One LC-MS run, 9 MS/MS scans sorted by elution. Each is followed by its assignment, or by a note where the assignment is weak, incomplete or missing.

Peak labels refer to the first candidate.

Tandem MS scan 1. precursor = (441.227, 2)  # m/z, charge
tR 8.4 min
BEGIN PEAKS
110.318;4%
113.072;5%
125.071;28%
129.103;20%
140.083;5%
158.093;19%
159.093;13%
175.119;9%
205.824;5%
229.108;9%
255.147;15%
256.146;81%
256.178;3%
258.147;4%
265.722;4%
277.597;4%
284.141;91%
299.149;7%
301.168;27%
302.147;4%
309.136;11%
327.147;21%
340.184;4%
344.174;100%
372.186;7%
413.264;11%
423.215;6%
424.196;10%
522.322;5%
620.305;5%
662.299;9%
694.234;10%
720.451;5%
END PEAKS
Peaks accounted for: no ion series assigned
Leading candidate: unassigned
Neutral mass: 880.439 Da

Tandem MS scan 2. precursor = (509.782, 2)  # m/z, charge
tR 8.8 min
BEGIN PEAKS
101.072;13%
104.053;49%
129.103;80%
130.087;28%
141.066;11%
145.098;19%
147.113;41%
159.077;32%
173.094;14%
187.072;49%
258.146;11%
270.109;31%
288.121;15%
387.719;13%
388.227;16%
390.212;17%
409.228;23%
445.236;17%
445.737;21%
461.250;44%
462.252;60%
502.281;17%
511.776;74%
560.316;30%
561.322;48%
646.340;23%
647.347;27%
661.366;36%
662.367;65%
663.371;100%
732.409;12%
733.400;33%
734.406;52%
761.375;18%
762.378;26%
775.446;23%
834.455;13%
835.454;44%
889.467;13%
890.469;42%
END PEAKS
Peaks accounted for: no ion series assigned
Leading candidate: unidentified
Neutral mass: 1017.549 Da
Seems to contain ions of: GETATVANTR (2+), giving 187.072 b2, 288.121 b3, 390.212 y3, 461.250 y4, 560.316 y5, 661.366 y6

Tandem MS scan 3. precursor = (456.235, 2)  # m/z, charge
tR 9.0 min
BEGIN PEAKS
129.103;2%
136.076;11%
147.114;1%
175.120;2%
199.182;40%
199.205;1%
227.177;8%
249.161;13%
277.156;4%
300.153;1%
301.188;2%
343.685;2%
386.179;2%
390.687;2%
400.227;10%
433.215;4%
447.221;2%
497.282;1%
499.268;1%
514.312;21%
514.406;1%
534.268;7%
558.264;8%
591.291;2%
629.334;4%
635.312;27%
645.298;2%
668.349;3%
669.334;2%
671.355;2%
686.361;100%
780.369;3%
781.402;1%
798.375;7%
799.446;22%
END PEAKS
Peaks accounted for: 175.120 y1 +R, 433.215 y4 +GSN, 534.268 y5 +T, 635.312 y6 +T, 798.375 y7 +Y, 277.156 b2 +LY, 780.369 y7-18, 390.687 y7-18^2+, 249.161 a2, 136.076 immonium Y
Leading candidate: LYTTGSNR
Match confidence: highly likely, 90%
Could also be: nothing close
PTMs: none
Calculated mass: 910.4508 Da
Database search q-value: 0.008
Neutral mass: 910.455 Da
Order taken from the database: G5-N7

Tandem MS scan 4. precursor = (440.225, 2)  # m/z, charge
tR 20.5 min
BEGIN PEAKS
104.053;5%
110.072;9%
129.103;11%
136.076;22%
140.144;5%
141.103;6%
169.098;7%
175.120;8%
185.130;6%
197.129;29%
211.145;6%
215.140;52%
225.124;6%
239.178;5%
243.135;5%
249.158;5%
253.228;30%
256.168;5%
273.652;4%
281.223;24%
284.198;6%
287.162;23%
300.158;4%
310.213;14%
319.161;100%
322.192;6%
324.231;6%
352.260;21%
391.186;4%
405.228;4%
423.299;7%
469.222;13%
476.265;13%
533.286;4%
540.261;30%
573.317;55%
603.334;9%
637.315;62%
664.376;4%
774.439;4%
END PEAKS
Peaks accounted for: 175.120 y1 +R, 322.192 y2 +F, 469.222 y3 +M[+15.9949], 540.261 y4 +A, 637.315 y5 +P, 319.161 y5^2+, 243.135 b2 +EL, 405.228 y3-64, 476.265 y4-64, 573.317 y5-64, 287.162 y5-64^2+, 225.124 b2-18, 215.140 a2, 141.103 int PA-28, 169.098 int PA, 211.145 int LP, 104.053 immonium M
Leading candidate: ELPAM[+15.9949]FR
Match confidence: highly likely, 90%
Could also be: nothing close
PTMs: oxidation on M5
Calculated mass: 878.4320 Da
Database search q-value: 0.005
Neutral mass: 878.435 Da
Order taken from the database: E1-L2

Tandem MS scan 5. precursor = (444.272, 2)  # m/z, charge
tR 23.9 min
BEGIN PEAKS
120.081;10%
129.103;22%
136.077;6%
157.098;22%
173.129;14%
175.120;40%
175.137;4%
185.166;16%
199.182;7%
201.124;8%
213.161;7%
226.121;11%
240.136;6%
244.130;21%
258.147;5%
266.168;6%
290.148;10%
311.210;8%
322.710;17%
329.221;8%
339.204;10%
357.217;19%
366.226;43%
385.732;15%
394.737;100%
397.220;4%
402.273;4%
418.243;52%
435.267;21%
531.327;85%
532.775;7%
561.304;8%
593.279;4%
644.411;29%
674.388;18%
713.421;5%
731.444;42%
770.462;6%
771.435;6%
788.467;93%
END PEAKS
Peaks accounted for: 175.120 y1 +R, 290.148 y2 +D, 531.327 y4 +KL, 266.168 y4^2+, 788.467 y7 +TGV, 394.737 y7^2+, 201.124 b2 +VT, 258.147 b3 +G, 357.217 b4 +V, 713.421 b7 +KLD, 770.462 y7-18, 771.435 y7-17, 385.732 y7-18^2+, 240.136 b3-18, 339.204 b4-18, 173.129 a2, 329.221 a4, 435.267 p-18^2+, 129.103 int GV-28, 157.098 int GV
Leading candidate: VTGVKLDR
Match confidence: highly likely, 85%
Could also be: nothing close
PTMs: none
Calculated mass: 886.5236 Da
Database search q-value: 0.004
Neutral mass: 886.529 Da
Order taken from the database: K5-L6

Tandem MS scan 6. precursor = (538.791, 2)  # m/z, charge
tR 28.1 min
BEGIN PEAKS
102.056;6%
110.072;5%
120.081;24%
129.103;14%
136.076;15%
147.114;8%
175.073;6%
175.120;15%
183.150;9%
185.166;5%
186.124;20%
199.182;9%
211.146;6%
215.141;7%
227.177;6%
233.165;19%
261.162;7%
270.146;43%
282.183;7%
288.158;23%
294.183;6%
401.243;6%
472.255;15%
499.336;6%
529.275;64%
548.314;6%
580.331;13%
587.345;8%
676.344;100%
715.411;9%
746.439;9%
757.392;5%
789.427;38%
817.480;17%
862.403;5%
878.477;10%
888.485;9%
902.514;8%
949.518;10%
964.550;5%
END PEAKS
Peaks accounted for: no ion series assigned
Leading candidate: no peptide assigned
Neutral mass: 1075.567 Da

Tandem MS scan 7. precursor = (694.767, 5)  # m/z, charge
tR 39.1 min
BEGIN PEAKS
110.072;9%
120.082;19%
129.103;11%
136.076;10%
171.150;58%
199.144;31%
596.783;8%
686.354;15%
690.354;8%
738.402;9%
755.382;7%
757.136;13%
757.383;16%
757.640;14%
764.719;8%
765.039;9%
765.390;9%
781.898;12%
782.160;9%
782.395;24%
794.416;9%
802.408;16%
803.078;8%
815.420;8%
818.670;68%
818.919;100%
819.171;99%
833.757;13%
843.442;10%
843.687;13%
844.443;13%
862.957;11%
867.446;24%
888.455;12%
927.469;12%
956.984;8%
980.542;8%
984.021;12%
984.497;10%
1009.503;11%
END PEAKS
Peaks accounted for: no ion series assigned
Leading candidate: no peptide assigned
Neutral mass: 3468.799 Da

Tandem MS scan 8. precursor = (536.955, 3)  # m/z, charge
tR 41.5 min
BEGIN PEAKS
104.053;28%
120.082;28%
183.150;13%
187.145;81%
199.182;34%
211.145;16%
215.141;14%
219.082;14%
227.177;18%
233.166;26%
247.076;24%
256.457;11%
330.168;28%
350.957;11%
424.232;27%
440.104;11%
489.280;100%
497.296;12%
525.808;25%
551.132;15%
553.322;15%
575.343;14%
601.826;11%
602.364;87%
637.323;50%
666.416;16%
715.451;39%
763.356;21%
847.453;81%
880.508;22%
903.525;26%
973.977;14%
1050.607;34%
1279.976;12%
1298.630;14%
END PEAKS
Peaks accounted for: 489.280 y4, 602.364 y5 +L, 715.451 y6 +L, 903.525 y8 +GM, 763.356 b8, 233.166 a2, 104.053 immonium M, 120.082 immonium F
Leading candidate: FIDSSGVGMLLSQVR
Match confidence: highly likely, 90%
Could also be: nothing close
PTMs: none
Calculated mass: 1607.8341 Da
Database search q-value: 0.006
Neutral mass: 1607.843 Da
Order taken from the database: F1-V7, S12-R15

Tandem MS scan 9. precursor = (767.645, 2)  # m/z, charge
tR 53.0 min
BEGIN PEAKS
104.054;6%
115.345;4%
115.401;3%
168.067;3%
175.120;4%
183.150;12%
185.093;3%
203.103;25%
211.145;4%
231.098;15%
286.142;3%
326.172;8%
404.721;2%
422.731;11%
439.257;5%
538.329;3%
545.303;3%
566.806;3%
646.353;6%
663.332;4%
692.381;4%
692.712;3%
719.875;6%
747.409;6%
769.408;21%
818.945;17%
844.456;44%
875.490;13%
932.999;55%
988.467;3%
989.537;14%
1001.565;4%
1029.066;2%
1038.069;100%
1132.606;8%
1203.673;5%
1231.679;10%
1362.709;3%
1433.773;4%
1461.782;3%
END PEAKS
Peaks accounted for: no ion series assigned
Leading candidate: none found
Neutral mass: 1533.275 Da

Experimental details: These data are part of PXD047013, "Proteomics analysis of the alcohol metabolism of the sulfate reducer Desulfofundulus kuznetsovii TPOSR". The biological source of the sample is Desulfofundulus sp. TPOSR. Proteins were cut into peptides with trypsin. The instrument in this experiment was Orbitrap Exploris 480; ions were fragmented by HCD.